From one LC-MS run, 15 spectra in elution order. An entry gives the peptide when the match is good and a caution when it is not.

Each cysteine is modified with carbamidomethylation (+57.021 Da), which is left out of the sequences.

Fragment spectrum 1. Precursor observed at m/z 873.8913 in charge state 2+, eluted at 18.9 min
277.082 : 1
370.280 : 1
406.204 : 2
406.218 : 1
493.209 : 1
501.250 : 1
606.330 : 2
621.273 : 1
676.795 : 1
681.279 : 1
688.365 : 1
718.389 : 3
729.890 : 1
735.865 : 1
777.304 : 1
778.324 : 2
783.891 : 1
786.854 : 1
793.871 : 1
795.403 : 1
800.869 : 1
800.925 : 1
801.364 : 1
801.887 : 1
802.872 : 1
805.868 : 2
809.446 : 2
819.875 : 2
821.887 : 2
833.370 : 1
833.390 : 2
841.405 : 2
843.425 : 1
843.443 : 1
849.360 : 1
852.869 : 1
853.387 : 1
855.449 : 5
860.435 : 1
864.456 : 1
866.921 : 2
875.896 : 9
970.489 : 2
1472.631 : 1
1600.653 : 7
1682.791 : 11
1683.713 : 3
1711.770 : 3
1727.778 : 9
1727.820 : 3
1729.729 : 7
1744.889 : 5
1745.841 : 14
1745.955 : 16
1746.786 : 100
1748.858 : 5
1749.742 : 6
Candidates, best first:
1) M(ox)Q(deam)QKEDDHLAQMQK (prob. 65%)
2) M(ox)QQ(deam)KEDDHLAQMQK (prob. 5%)
The fragments leave the site open.
Annotation under the best match: 1746.786 [precursor], 1600.653 [b13], 855.449 [y7], 718.389 [y6], 970.489 [y8], 777.304 [b6], 735.865 [y12 2+], 1472.631 [b12], 406.218 [y3], 277.082 [b2]

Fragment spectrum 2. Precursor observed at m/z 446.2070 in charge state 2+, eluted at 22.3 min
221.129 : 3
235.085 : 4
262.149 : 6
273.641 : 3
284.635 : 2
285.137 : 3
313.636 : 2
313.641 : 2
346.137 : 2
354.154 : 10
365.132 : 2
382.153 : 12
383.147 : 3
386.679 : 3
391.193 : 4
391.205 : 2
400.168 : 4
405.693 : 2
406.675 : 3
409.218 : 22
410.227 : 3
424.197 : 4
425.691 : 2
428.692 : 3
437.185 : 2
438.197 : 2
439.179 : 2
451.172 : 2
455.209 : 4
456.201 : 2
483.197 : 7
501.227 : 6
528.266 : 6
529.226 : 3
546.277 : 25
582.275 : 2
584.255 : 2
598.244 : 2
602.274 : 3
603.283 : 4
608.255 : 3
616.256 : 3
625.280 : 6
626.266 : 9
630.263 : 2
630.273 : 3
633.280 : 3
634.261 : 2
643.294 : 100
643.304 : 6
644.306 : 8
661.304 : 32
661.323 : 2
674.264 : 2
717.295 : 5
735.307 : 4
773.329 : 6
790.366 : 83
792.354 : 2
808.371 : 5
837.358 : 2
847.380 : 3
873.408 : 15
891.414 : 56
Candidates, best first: no peptide assigned

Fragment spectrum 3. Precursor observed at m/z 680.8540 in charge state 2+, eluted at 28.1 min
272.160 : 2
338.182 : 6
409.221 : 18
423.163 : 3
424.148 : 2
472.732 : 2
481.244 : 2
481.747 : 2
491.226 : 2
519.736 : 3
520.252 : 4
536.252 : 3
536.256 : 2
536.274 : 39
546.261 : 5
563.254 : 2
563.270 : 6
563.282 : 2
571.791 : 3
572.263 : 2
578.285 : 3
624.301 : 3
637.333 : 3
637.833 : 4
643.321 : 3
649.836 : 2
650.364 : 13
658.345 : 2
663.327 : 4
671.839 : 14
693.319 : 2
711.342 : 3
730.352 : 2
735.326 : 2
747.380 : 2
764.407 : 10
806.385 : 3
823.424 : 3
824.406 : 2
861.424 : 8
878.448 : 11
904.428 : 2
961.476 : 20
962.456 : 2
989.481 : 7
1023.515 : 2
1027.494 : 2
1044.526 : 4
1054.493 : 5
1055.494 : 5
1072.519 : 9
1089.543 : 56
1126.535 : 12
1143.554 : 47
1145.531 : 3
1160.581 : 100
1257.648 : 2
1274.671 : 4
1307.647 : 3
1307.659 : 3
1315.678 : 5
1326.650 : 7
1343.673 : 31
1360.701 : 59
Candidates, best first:
1) SLAQT(-h2o)NNIQAYR (prob. 90%)
Modifications: dehydration on T5 | Bond coverage: 9 of 11 | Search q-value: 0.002
Annotation: 1160.581 [y10], 1360.701 [precursor], 1089.543 [y9], 1143.554 [y10-NH3], 536.274 [y9-H2O 2+], 961.476 [y8], 409.221 [y3], 671.839 [precursor-H2O 2+], 650.364 [y5], 878.448 [y7], 764.407 [y6], 1072.519 [y9-NH3], 861.424 [y7-NH3], 338.182 [y2], 637.833 [y11 2+ 13C], 520.252 [y4-NH3], 637.333 [y11 2+], 571.791 [y10-H2O 2+], 711.342 [b7], 693.319 [b7-H2O], 1023.515 [b10], 481.747 [y8 2+ 13C], 272.160 [b3], 481.244 [y8 2+], 747.380 [y6-NH3], 472.732 [y8-NH3 2+]

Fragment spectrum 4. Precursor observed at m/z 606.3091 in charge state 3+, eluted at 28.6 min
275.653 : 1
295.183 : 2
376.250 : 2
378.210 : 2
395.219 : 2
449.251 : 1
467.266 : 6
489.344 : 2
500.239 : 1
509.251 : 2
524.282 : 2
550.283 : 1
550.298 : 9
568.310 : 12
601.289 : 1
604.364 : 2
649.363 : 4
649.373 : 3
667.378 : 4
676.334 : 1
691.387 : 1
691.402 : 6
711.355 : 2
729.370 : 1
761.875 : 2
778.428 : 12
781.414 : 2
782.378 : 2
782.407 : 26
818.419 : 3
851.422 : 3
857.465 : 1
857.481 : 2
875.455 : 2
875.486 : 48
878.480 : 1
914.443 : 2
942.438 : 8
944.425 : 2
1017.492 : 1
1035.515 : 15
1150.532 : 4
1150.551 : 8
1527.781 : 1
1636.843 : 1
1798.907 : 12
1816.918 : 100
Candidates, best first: unknown

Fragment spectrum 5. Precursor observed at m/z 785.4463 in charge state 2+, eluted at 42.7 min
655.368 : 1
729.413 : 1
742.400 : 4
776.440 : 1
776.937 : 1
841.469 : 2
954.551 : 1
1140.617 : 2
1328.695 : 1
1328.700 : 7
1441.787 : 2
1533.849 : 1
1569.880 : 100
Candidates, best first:
1) KLSTGELVSHFVPR (prob. 90%)
Modifications: none | Bond coverage: 7 of 13 | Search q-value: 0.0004 | Cleavage: one end was not made by the enzyme
Annotation: 1569.880 [precursor], 742.400 [y6], 1441.787 [y13], 841.469 [y7], 1140.617 [y10], 954.551 [y8], 1328.695 [y12], 729.413 [b7], 776.937 [precursor-H2O 2+ 13C], 655.368 [y5], 776.440 [precursor-H2O 2+]

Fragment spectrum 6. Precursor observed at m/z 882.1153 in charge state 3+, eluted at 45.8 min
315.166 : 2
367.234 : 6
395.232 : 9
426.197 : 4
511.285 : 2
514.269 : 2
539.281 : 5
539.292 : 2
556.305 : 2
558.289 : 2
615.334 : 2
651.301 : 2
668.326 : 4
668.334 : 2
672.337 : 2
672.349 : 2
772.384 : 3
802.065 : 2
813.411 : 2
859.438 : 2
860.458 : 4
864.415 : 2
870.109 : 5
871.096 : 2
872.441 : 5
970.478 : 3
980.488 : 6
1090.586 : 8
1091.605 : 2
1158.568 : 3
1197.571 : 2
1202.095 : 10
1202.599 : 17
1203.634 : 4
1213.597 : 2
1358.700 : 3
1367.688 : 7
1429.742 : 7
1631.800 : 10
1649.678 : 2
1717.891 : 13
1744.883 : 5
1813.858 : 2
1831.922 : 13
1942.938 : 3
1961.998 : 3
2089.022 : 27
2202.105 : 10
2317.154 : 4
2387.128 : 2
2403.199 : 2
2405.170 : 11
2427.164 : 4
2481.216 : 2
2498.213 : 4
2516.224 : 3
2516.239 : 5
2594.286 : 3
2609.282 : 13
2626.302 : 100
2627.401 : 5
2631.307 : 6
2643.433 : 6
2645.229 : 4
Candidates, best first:
1) QISNLQ(deam)QSISDAEQRGENALKDAK (prob. 98%)
Modifications: deamidation on Q6 | Bond coverage: 14 of 23 | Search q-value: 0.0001
Annotation: 2089.022 [y19], 1202.599 [y22 2+ 13C], 1831.922 [y17], 1202.095 [y22 2+], 2202.105 [y20], 1631.800 [y15], 1429.742 [y13], 980.488 [y18 2+], 1744.883 [y16], 2516.239 [y23], 539.281 [b5-NH3], 668.326 [b6-NH3], 2498.213 [b23], 2427.164 [b22], 426.197 [b4-NH3], 1358.700 [y12], 1158.568 [y21 2+], 1942.938 [y18-NH3], 556.305 [b5], 2481.216 [b23-NH3], 315.166 [y3-H2O], 813.411 [b7], 615.334 [y11 2+], 2403.199 [y22], 1197.571 [b11-H2O]

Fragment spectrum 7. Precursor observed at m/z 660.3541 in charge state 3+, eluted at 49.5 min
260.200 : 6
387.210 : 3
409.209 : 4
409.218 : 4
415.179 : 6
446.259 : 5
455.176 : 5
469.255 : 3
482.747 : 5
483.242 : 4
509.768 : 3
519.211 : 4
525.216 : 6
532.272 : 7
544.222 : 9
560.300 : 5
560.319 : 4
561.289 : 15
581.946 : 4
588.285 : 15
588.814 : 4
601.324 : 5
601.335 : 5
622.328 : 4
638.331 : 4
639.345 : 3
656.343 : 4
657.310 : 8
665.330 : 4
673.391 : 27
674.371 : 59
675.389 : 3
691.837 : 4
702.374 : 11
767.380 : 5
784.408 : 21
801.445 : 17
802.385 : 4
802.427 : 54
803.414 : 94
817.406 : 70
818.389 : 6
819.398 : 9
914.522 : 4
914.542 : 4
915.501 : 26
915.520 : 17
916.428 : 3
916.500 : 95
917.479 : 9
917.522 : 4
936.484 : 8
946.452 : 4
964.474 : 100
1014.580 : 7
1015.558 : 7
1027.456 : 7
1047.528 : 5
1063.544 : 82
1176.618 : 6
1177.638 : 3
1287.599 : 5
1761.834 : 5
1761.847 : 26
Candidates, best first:
1) KAVNTSTDFVIQLDN(deam)AIK as its M+1 isotope (prob. 70%)
2) KAVNTSTDFVIQ(deam)LDN(deam)AIK (prob. 15%)
The 1 Da shift has two readings: isotope or deamidation.
Annotation under the best match: 964.474 [b9], 1063.544 [b10], 817.406 [b8], 674.371 [y6], 802.427 [y7], 784.408 [y7-H2O], 915.520 [y8], 561.289 [y5], 702.374 [b7], 936.484 [a9], 532.272 [b10 2+], 1014.580 [y9], 1176.618 [b11], 260.200 [y2], 601.335 [b6], 446.259 [y4], 482.747 [b9 2+], 946.452 [b9-H2O], 409.209 [b8 2+], 588.814 [b11 2+]

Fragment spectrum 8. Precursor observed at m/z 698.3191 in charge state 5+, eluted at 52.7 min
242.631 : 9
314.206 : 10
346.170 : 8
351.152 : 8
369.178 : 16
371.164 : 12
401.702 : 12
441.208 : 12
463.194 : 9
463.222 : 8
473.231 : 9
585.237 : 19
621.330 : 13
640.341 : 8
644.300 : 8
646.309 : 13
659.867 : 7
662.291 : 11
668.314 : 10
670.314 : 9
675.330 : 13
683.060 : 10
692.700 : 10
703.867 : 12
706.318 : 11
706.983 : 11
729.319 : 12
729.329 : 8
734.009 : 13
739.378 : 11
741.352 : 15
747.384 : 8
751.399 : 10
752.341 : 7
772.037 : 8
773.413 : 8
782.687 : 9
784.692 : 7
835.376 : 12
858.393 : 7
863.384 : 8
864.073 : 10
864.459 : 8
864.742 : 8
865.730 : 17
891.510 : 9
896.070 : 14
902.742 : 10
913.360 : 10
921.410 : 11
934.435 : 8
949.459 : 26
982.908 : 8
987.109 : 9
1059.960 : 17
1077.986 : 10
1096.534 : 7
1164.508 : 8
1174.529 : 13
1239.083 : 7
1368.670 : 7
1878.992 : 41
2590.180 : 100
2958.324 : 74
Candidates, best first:
1) GVTGSGAPVGDPFDIDYVAHEMGHQ(deam)FGANHTFR (prob. 30%)
Annotation: 2590.180 [y22], 2958.324 [y26], 949.459 [y8], 369.178 [internal-PVGD], 896.070 [b26 3+], 835.376 [y14 2+], 401.702 [y7 2+], 441.208 [b6-H2O], 921.410 [y24 3+], 864.073 [y22 3+], 668.314 [y17 3+], 782.687 [y20 3+], 1164.508 [y20-H2O 2+]

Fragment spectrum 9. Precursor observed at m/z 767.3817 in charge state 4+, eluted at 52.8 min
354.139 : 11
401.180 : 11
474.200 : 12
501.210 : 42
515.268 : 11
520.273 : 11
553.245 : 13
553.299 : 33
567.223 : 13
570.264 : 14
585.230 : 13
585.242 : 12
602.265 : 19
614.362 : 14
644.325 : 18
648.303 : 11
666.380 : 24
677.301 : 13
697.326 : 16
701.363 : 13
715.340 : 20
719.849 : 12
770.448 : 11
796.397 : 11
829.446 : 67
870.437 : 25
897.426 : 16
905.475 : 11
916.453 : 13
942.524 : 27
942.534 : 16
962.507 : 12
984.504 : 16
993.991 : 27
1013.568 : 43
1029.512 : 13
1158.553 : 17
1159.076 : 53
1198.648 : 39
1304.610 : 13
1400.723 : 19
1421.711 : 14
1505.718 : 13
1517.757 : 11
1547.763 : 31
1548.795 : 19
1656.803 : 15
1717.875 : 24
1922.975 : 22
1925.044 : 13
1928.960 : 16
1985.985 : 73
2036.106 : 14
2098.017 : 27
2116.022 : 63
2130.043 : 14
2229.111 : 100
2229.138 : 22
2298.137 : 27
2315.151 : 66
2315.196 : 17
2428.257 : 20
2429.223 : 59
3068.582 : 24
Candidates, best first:
1) EAGNFTISLEGTEGLFSN(deam)GQAIYLYDKK (prob. 85%)
Modifications: deamidation on N18 | Bond coverage: 9 of 27 | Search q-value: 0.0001
Annotation: 2229.111 [y20-H2O], 829.446 [y6], 2116.022 [y19-H2O], 2429.223 [y22-H2O], 1159.076 [y21-NH3 2+], 1013.568 [y8], 501.210 [b5-H2O], 1198.648 [y10], 553.299 [y4], 1547.763 [y13], 993.991 [y18-H2O 2+], 666.380 [y5], 1717.875 [y15], 715.340 [b7-H2O], 1400.723 [y12], 602.265 [b6-H2O], 1158.553 [y21-H2O 2+], 942.534 [y7], 916.453 [b9-NH3], 354.139 [b4-H2O], 520.273 [internal-LYDK]

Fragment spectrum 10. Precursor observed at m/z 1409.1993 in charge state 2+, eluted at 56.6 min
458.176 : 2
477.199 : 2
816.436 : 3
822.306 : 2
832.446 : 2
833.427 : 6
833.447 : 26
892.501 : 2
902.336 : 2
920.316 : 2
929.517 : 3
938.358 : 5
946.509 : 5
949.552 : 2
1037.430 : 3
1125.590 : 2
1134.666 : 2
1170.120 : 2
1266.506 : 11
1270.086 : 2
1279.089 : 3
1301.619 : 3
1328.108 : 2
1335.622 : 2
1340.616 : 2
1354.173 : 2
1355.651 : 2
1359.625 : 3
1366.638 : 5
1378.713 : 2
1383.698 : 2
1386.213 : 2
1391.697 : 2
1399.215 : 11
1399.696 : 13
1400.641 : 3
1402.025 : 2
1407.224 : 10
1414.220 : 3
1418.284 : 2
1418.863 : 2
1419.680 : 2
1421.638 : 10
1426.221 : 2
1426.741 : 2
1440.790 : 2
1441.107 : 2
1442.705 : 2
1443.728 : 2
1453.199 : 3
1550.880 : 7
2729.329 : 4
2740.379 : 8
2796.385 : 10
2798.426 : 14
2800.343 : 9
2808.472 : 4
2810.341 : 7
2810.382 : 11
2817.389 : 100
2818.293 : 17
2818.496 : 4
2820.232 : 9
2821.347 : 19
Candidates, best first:
1) TCDVETTMVNN(deam)PPLINALPTYNIPK as its M+1 isotope (prob. 45%)
2) TCDVETTMVN(deam)NPPLINALPTYN(deam)IPK (prob. 10%)
Annotation under the best match: 833.447 [y7 13C], 1399.696 [precursor-H2O 2+], 1266.506 [b11], 1550.880 [y14], 938.358 [b8], 1037.430 [b9], 458.176 [b4-H2O], 832.446 [y7]

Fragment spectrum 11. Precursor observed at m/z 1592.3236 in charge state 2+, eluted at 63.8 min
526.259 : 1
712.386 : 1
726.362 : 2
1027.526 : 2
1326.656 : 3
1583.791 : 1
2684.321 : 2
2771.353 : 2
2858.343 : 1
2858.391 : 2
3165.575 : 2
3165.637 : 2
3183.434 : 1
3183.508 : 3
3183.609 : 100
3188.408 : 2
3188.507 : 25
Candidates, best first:
1) ILVSSPN(deam)TNTPITGTFNVPADAFVSLTDYK (prob. 45%)
2) ILVSSPNTNTPITGTFN(deam)VPADAFVSLTDYK (prob. 5%)
3) ILVSSPNTN(deam)TPITGTFNVPADAFVSLTDYK (prob. 5%)
The fragments leave the site open.
Annotation under the best match: 3183.609 [precursor], 1326.656 [y12], 2684.321 [y25], 726.362 [y6], 2858.391 [y27], 2771.353 [y26], 1583.791 [precursor-NH3 2+], 526.259 [y4], 712.386 [b7]

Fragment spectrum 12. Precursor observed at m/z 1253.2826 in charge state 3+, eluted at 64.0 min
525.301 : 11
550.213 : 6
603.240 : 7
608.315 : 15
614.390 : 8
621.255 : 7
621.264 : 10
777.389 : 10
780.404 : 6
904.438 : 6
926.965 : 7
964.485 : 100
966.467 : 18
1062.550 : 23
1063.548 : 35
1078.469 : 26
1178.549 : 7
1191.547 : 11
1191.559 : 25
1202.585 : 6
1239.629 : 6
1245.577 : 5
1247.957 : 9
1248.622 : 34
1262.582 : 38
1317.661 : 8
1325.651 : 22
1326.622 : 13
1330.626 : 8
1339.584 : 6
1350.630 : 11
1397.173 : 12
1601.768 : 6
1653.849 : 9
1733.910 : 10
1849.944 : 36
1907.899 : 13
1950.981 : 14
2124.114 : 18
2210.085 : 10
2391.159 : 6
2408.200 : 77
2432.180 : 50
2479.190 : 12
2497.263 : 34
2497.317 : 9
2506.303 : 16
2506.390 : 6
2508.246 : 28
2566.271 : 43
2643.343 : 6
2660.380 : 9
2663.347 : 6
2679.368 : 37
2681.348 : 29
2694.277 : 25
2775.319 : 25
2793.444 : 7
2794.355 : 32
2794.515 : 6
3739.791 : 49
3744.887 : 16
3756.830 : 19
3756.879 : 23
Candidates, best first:
1) N(deam)GTFEASEQILASPTSTATPVTNLFDVPSTAYNGVR as its M+1 isotope (prob. 90%)
Modifications: deamidation on N1 | Bond coverage: 15 of 35
Annotation: 964.485 [y9], 2408.200 [y23], 2432.180 [b24], 2566.271 [y25], 1262.582 [b12], 2679.368 [y26], 1849.944 [y17], 1063.548 [y10], 1078.469 [b10], 2775.319 [b27-H2O], 2694.277 [b26], 1325.651 [y12], 3756.830 [precursor], 608.315 [y5], 1950.981 [y18], 1907.899 [b19], 525.301 [internal-PVTNL], 1191.547 [b11], 2210.085 [y21], 1653.849 [y15], 603.240 [b6-H2O], 621.255 [b6], 780.404 [y7], 2391.159 [y23-NH3], 550.213 [b5], 1239.629 [y24-NH3 2+], 1245.577 [b12-NH3]

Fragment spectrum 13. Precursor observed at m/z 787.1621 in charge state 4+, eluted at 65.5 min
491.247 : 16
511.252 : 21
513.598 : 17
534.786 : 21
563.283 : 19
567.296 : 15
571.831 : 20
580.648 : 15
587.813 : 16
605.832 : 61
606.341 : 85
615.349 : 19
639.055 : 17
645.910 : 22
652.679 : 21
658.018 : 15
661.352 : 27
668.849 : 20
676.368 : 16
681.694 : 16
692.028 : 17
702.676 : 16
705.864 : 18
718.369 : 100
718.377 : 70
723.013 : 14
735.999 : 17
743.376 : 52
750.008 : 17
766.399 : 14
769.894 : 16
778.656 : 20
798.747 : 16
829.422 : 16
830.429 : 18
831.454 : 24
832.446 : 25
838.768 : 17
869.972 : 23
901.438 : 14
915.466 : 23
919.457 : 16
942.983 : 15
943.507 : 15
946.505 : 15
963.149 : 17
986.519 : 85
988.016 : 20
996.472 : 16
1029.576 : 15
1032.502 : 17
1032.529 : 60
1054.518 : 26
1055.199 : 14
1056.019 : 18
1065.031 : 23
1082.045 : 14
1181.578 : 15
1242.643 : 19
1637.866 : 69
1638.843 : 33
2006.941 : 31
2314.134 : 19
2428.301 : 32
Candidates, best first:
1) IKPSTVHSAFQIDNVVFSAASNLGVADQTK as its M+1 isotope (prob. 35%)
2) IKPSTVHSAFQIDN(deam)VVFSAASNLGVADQTK (prob. 20%)
3) IKPSTVHSAFQ(deam)IDNVVFSAASNLGVADQTK (prob. 15%)
Annotation under the best match: 718.377 [y7], 1637.866 [b15], 1032.529 [y10], 661.352 [y6], 831.454 [y8], 534.786 [b10 2+], 1242.643 [b24 2+], 513.598 [b14 3+], 491.247 [y4], 769.894 [b14 2+], 587.813 [y12 2+]

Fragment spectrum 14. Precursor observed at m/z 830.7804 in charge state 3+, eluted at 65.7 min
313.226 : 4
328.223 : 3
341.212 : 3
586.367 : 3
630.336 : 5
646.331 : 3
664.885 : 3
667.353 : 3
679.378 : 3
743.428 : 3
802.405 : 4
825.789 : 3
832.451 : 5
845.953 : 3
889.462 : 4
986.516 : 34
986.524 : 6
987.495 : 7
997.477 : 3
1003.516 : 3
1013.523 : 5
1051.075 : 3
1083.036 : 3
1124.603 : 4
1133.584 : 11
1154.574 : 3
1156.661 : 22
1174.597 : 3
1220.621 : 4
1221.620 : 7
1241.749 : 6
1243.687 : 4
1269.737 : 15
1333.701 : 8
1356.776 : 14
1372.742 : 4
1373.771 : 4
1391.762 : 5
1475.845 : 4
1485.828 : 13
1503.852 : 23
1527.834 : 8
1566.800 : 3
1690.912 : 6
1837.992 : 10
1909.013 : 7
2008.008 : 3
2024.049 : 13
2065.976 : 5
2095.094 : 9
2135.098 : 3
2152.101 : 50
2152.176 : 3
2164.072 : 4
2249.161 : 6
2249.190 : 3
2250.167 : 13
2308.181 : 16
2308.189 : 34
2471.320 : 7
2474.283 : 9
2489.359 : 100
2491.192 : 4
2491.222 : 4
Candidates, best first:
1) KLAASEKSEVIISFPNSEGILEK as its M+1 isotope (prob. 55%)
Annotation: 2489.359 [precursor], 986.516 [y9], 1503.852 [b14], 1156.661 [b11], 1269.737 [b12], 1356.776 [b13], 1485.828 [b14-H2O], 1133.584 [y10], 1527.834 [y14-H2O], 1333.701 [y12], 1221.620 [y11 13C], 1241.749 [a12], 313.226 [b3], 1124.603 [y21 2+], 889.462 [y8], 1475.845 [a14], 1220.621 [y11], 1051.075 [b20 2+], 743.428 [b14-H2O 2+], 667.353 [y12 2+]

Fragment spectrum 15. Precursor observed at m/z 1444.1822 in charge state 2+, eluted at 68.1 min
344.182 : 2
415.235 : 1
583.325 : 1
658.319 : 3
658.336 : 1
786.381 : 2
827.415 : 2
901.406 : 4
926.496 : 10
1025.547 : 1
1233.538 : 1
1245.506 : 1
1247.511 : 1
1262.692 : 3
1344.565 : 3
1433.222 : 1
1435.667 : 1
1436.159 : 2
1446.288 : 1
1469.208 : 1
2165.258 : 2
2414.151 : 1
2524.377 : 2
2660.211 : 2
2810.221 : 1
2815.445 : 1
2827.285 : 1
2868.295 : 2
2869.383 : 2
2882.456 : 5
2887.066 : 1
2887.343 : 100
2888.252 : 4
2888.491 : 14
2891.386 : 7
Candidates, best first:
1) VQMDAIQN(deam)PLYGLVVFCTDCFGPNK (prob. 85%)
Modifications: deamidation on N8 | Bond coverage: 8 of 24 | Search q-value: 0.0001
Annotation: 2887.343 [precursor], 901.406 [b8], 658.319 [b6], 1344.565 [y11], 786.381 [b7], 1436.159 [precursor-NH3 2+ 13C], 2660.211 [y23], 2414.151 [y21], 415.235 [y4], 1245.506 [y10], 1435.667 [precursor-NH3 2+]

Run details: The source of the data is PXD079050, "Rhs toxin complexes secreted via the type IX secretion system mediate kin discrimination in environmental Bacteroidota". The sample is from Chryseobacterium nematophagum. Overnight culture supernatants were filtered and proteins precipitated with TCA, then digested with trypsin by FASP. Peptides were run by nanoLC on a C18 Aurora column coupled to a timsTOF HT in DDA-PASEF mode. Digestion enzyme: trypsin. Tandem mass spectra were obtained on timsTOF HT.